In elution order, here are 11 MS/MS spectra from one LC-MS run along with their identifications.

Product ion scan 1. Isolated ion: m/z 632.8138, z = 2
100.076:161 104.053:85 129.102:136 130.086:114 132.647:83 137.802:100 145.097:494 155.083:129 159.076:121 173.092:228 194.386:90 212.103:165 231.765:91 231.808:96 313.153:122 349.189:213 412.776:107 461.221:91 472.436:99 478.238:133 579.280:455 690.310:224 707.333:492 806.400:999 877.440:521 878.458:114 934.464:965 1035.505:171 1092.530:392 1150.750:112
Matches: {"ATGTGAVQTEAMK": "99%"}
Calculated mass: 1263.6129 Da; From protein: Caprin-1 (CAPRIN1, Q14444)
Matched peaks: 349.189 -> y3+, 478.238 -> y4+, 579.280 -> y5+, 707.333 -> y6+, 806.400 -> y7+, 877.440 -> y8+, 934.464 -> y9+, 1035.505 -> y10+, 1092.530 -> y11+, 173.092 -> b2+, 129.102 -> y1-H2O+, 130.086 -> y1-NH3+, 690.310 -> y6-NH3+, 155.083 -> b2-H2O+, 212.103 -> b3-H2O+, 313.153 -> b4-H2O+, 145.097 -> a2+, 159.076 -> internal-TG, 104.053 -> M immonium

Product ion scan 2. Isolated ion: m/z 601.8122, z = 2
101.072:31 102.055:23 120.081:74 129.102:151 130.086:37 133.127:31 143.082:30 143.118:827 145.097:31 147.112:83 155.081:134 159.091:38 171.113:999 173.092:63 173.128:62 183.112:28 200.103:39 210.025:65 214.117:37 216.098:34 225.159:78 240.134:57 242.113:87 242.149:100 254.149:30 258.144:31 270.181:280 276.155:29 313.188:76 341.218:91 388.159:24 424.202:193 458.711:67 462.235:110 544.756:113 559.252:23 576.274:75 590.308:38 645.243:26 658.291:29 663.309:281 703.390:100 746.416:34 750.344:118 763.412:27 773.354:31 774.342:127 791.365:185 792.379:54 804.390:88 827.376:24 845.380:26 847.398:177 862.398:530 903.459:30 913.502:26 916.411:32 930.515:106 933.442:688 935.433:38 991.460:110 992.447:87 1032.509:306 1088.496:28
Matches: {"AVVAAQSNWEK": "99%"}
Calculated mass: 1201.6091 Da; From protein: Signal recognition particle subunit SRP72 (SRP72, O76094)
Matched peaks: 147.112 -> y1+, 276.155 -> y2+, 462.235 -> y3+, 576.274 -> y4+, 663.309 -> y5+, 791.365 -> y6+, 862.398 -> y7+, 933.442 -> y8+, 1032.509 -> y9+, 171.113 -> b2+, 270.181 -> b3+, 341.218 -> b4+, 129.102 -> y1-H2O+, 130.086 -> y1-NH3+, 258.144 -> y2-H2O+, 559.252 -> y4-NH3+, 773.354 -> y6-H2O+, 774.342 -> y6-NH3+, 845.380 -> y7-NH3+, 916.411 -> y8-NH3+, 458.711 -> y8-NH3++, 143.118 -> a2+, 143.082 -> internal-AA, 200.103 -> internal-AQ, 216.098 -> internal-QS, 242.149 -> internal-VAA, 388.159 -> internal-SNW, 101.072 -> Q immonium, 102.055 -> E immonium, 159.091 -> W immonium

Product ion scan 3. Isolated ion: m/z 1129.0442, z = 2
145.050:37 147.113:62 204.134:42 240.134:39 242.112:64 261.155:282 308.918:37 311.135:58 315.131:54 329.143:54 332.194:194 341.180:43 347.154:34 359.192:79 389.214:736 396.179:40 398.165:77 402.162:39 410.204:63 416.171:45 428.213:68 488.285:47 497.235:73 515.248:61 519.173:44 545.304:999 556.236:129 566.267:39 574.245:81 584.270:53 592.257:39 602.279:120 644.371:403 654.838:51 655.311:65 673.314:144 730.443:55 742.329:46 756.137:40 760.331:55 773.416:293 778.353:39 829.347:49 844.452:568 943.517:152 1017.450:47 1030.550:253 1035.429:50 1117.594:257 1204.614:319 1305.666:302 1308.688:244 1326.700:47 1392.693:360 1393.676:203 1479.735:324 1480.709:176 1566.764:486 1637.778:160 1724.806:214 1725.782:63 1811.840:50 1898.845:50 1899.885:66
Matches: {"VSATSSSASSSTSSSVAEVGVGAGGK": "99%"}
Calculated mass: 2256.0717 Da; From protein: Probable E3 ubiquitin-protein ligase IRF2BPL (IRF2BPL, Q9H1B7)
Matched peaks: 147.113 -> y1+, 204.134 -> y2+, 261.155 -> y3+, 332.194 -> y4+, 389.214 -> y5+, 488.285 -> y6+, 545.304 -> y7+, 644.371 -> y8+, 773.416 -> y9+, 844.452 -> y10+, 943.517 -> y11+, 1030.550 -> y12+, 1117.594 -> y13+, 1204.614 -> y14+, 1305.666 -> y15+, 1392.693 -> y16+, 1479.735 -> y17+, 1566.764 -> y18+, 1637.778 -> y19+, 1724.806 -> y20+, 1811.840 -> y21+, 359.192 -> b4+, 778.353 -> b9+, 240.134 -> b3-H2O+, 341.180 -> b4-H2O+, 428.213 -> b5-H2O+, 515.248 -> b6-H2O+, 602.279 -> b7-H2O+, 673.314 -> b8-H2O+, 347.154 -> internal-SATS

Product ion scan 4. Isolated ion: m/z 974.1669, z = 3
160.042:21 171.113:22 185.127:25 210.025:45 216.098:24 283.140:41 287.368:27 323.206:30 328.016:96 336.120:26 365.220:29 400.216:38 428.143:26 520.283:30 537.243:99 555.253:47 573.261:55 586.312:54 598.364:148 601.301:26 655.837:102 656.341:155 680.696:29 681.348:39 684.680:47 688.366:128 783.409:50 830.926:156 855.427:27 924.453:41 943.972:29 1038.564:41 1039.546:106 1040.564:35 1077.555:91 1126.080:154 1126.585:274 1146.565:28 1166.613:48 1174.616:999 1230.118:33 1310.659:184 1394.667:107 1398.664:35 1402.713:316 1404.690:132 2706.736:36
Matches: {"GGSVGSQPPPVAPEPGPVPSSPSQEPPTKR": "90%"}
Calculated mass: 2919.4726 Da; From protein: UBX domain-containing protein 1 (UBXN1, Q04323)
Matched peaks: 598.364 -> y5+, 1039.546 -> y9+, 520.283 -> y9++, 1126.585 -> y10+, 1310.659 -> y12+, 655.837 -> y12++, 830.926 -> y16++, 943.972 -> y18++, 1077.555 -> y21++, 1126.080 -> y22++, 1174.616 -> y23++, 573.261 -> b7+, 1230.118 -> y24-NH3++, 283.140 -> b4-H2O+, 555.253 -> b7-H2O+, 171.113 -> internal-VA, 216.098 -> internal-SQ, 656.341 -> y12++ 13C

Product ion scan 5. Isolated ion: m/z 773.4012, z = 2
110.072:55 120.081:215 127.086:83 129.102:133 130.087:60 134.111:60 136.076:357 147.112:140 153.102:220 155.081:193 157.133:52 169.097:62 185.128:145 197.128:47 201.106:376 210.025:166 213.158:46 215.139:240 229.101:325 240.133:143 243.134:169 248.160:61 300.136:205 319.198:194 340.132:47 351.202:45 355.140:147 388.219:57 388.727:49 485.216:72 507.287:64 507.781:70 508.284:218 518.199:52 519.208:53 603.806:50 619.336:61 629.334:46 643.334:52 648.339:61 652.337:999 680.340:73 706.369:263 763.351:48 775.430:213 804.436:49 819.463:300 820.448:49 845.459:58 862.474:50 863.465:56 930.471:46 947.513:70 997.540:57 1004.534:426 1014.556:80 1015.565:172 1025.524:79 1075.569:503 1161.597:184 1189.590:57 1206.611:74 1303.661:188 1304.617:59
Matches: {"LEPMAGQLSNSVATK": "99%"}
Calculated mass: 1544.7868 Da; From protein: Enhancer of mRNA-decapping protein 4 (EDC4, Q6P2E9)
Matched peaks: 147.112 -> y1+, 248.160 -> y2+, 319.198 -> y3+, 619.336 -> y6+, 706.369 -> y7+, 819.463 -> y8+, 947.513 -> y9+, 1004.534 -> y10+, 1075.569 -> y11+, 1206.611 -> y12+, 603.806 -> y12++, 1303.661 -> y13+, 652.337 -> y13++, 243.134 -> b2+, 129.102 -> y1-H2O+, 130.087 -> y1-NH3+, 1189.590 -> y12-NH3+, 643.334 -> y13-H2O++, 215.139 -> a2+, 201.106 -> internal-PM-CO, 229.101 -> internal-PM, 300.136 -> internal-PMA, 485.216 -> internal-PMAGQ

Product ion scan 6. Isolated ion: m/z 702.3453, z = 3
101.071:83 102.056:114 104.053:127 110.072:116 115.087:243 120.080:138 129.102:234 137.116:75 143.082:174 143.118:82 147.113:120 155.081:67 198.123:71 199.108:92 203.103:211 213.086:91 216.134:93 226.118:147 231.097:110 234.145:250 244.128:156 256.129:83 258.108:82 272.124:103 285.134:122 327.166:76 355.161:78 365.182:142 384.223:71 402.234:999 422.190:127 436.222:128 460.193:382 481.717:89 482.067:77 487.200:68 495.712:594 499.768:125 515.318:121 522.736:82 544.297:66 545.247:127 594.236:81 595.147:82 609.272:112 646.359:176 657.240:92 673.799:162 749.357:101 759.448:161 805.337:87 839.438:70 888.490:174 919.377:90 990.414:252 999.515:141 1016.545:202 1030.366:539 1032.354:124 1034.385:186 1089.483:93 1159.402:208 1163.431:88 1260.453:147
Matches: {"FHHGDGPGNAVQEIMIPASK": "99%"}
Calculated mass: 2104.0160 Da; From protein: Far upstream element-binding protein 1 (FUBP1, Q96AE4)
Matched peaks: 147.113 -> y1+, 234.145 -> y2+, 402.234 -> y4+, 515.318 -> y5+, 646.359 -> y6+, 759.448 -> y7+, 888.490 -> y8+, 1016.545 -> y9+, 285.134 -> b2+, 422.190 -> b3+, 594.236 -> b5+, 805.337 -> b8+, 919.377 -> b9+, 460.193 -> b9++, 990.414 -> b10+, 495.712 -> b10++, 1089.483 -> b11+, 545.247 -> b11++, 609.272 -> b12++, 673.799 -> b13++, 129.102 -> y1-H2O+, 216.134 -> y2-H2O+, 384.223 -> y4-H2O+, 999.515 -> y9-NH3+, 499.768 -> y9-H2O++, 487.200 -> b10-NH3++, 155.081 -> internal-GP, 256.129 -> internal-PAS, 258.108 -> internal-QE, 101.071 -> Q immonium, 102.056 -> E immonium, 104.053 -> M immonium, 110.072 -> H immonium, 120.080 -> F immonium

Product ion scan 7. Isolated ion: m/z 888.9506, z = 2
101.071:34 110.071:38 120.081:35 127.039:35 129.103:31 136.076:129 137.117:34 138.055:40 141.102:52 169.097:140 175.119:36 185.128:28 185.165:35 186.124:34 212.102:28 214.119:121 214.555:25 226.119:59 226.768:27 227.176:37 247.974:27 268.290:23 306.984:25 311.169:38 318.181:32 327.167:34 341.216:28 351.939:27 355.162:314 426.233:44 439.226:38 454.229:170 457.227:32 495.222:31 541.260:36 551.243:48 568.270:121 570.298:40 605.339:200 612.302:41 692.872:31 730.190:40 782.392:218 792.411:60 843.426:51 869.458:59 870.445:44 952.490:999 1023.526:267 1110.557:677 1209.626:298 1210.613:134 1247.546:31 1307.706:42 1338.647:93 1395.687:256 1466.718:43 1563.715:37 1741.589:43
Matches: {"VNPAGEVSAPSYPGYLR": "99%"}
Calculated mass: 1775.8842 Da; From protein: Spartin (SPART, Q8N0X7)
Matched peaks: 175.119 -> y1+, 605.339 -> y5+, 952.490 -> y8+, 1023.526 -> y9+, 1110.557 -> y10+, 1209.626 -> y11+, 1338.647 -> y12+, 1395.687 -> y13+, 1466.718 -> y14+, 782.392 -> y15++, 214.119 -> b2+, 311.169 -> b3+, 439.226 -> b5+, 568.270 -> b6+, 551.243 -> b6-NH3+, 186.124 -> a2+, 141.102 -> internal-PA-CO, 169.097 -> internal-PA, 212.102 -> internal-NP, 226.119 -> internal-PAG, 355.162 -> internal-PAGE, 454.229 -> internal-PAGEV, 541.260 -> internal-PAGEVS, 136.076 -> Y immonium

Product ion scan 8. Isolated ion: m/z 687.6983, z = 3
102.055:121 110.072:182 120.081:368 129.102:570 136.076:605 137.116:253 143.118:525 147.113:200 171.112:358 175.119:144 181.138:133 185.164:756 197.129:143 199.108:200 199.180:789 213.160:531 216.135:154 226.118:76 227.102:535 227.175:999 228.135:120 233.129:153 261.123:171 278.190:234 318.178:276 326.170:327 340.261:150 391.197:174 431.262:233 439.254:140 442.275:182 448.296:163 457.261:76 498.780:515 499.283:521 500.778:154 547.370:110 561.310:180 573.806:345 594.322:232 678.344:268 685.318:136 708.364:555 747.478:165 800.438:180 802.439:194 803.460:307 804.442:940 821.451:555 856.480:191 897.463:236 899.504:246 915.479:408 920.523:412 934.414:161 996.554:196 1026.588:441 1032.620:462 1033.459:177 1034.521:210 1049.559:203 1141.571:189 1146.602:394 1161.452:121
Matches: {"VLSKPTDSSPEVINYLGNK": "99%"}
Calculated mass: 2060.0790 Da; From protein: Serine/threonine-protein kinase SMG1 (SMG1, Q96Q15)
Matched peaks: 147.113 -> y1+, 318.178 -> y3+, 431.262 -> y4+, 216.135 -> y4++, 594.322 -> y5+, 708.364 -> y6+, 821.451 -> y7+, 920.523 -> y8+, 1049.559 -> y9+, 1146.602 -> y10+, 573.806 -> y10++, 213.160 -> b2+, 915.479 -> b9+, 1141.571 -> b11+, 129.102 -> y1-H2O+, 897.463 -> b9-H2O+, 185.164 -> a2+, 326.170 -> internal-PEV, 391.197 -> internal-INY, 439.254 -> internal-PEVI, 102.055 -> E immonium, 136.076 -> Y immonium

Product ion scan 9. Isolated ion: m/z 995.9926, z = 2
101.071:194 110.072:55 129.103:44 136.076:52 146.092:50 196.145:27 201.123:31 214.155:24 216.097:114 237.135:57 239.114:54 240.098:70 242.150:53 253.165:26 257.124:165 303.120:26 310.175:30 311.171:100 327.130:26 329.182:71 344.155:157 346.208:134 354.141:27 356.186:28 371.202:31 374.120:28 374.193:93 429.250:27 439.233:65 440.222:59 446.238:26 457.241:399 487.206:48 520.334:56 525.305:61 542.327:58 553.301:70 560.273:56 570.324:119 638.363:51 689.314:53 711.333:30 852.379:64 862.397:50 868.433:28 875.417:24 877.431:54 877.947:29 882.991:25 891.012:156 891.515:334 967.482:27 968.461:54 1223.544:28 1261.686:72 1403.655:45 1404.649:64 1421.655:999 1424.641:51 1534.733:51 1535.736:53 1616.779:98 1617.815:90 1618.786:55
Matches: {"LSQQIPTGNSLYESYYK": "99%"}
Calculated mass: 1989.9684 Da; From protein: Epidermal growth factor receptor substrate 15-like 1 (EPS15L1, Q9UBC2)
Matched peaks: 310.175 -> y2+, 560.273 -> y4+, 689.314 -> y5+, 852.379 -> y6+, 1223.544 -> y10+, 1421.655 -> y12+, 711.333 -> y12++, 1534.733 -> y13+, 201.123 -> b2+, 329.182 -> b3+, 457.241 -> b4+, 570.324 -> b5+, 129.103 -> y1-H2O+, 1403.655 -> y12-H2O+, 311.171 -> b3-H2O+, 439.233 -> b4-H2O+, 553.301 -> b5-NH3+, 542.327 -> a5+, 214.155 -> internal-QI-CO, 216.097 -> internal-SQ, 242.150 -> internal-QI, 257.124 -> internal-QQ, 344.155 -> internal-SQQ, 101.071 -> Q immonium, 136.076 -> Y immonium, 1404.649 -> y12-H2O+ 13C, 1535.736 -> y13+ 13C

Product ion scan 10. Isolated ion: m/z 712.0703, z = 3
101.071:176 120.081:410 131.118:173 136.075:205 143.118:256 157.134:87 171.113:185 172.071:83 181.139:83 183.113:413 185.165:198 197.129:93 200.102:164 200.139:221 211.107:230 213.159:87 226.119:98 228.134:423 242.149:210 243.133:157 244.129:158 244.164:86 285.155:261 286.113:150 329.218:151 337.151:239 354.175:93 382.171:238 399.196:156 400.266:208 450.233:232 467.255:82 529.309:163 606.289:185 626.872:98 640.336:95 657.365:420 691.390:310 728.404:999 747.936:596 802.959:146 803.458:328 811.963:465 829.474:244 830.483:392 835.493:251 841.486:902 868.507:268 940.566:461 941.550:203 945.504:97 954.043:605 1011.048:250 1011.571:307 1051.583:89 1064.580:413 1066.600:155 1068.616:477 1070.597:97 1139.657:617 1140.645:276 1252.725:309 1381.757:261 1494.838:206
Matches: {"LNGNLQLELAQVLAQERPK": "99%"}
Calculated mass: 2133.1906 Da; From protein: Fatty acid synthase (FASN, P49327)
Matched peaks: 244.164 -> y2+, 400.266 -> y3+, 529.309 -> y4+, 657.365 -> y5+, 728.404 -> y6+, 841.486 -> y7+, 940.566 -> y8+, 1068.616 -> y9+, 1139.657 -> y10+, 1252.725 -> y11+, 626.872 -> y11++, 1381.757 -> y12+, 691.390 -> y12++, 1494.838 -> y13+, 747.936 -> y13++, 811.963 -> y14++, 868.507 -> y15++, 954.043 -> y17++, 1011.048 -> y18++, 228.134 -> b2+, 285.155 -> b3+, 399.196 -> b4+, 640.336 -> b6+, 1066.600 -> b10+, 1051.583 -> y9-NH3+, 802.959 -> y14-H2O++, 803.458 -> y14-NH3++, 211.107 -> b2-NH3+, 382.171 -> b4-NH3+, 200.139 -> a2+, 172.071 -> internal-NG, 185.165 -> internal-VL-CO, 200.102 -> internal-AQ, 213.159 -> internal-VL, 242.149 -> internal-LQ, 243.133 -> internal-LE, 286.113 -> internal-NGN, 101.071 -> Q immonium

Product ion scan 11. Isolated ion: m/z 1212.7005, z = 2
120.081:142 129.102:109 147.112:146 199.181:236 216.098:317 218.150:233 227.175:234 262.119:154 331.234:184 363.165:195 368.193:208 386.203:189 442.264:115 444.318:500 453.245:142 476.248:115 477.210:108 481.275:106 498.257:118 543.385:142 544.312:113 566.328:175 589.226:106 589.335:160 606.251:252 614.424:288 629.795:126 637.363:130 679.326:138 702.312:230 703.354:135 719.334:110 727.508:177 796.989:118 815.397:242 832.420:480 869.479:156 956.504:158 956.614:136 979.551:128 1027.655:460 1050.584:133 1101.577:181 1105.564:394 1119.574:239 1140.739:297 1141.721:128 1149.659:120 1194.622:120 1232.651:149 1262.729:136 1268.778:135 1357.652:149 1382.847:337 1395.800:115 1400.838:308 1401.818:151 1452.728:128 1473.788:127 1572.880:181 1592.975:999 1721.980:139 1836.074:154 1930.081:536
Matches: {"LITNFNEPINQIATQIAVLIAK": "99%"}
Calculated mass: 2423.3788 Da; From protein: Importin-11 (IPO11, Q9UI26)
Matched peaks: 147.112 -> y1+, 218.150 -> y2+, 331.234 -> y3+, 444.318 -> y4+, 543.385 -> y5+, 614.424 -> y6+, 727.508 -> y7+, 956.614 -> y9+, 1027.655 -> y10+, 1140.739 -> y11+, 1382.847 -> y13+, 1592.975 -> y15+, 796.989 -> y15++, 1836.074 -> y17+, 227.175 -> b2+, 442.264 -> b4+, 589.335 -> b5+, 832.420 -> b7+, 129.102 -> y1-H2O+, 815.397 -> b7-NH3+, 199.181 -> a2+, 216.098 -> internal-TN, 262.119 -> internal-NF, 363.165 -> internal-TNF, 453.245 -> internal-PINQ, 476.248 -> internal-ITNF, 477.210 -> internal-TNFN, 566.328 -> internal-PINQI, 637.363 -> internal-PINQIA, 120.081 -> F immonium

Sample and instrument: Taxon: Homo sapiens. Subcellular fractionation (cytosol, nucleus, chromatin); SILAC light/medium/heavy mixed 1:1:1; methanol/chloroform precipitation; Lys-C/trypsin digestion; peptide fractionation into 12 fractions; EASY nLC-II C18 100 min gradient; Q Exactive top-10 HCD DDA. Recorded for this sample: material: cultured cells; method: SILAC triplex (light, medium, heavy), Q Exactive HCD DDA; mixed cell types: embryonic stem cells, embryonic stem cell-derived MSC, bone marrow-derived MSC; extract: cytosolic protein fraction; fraction: 6. Fragmentation | HCD.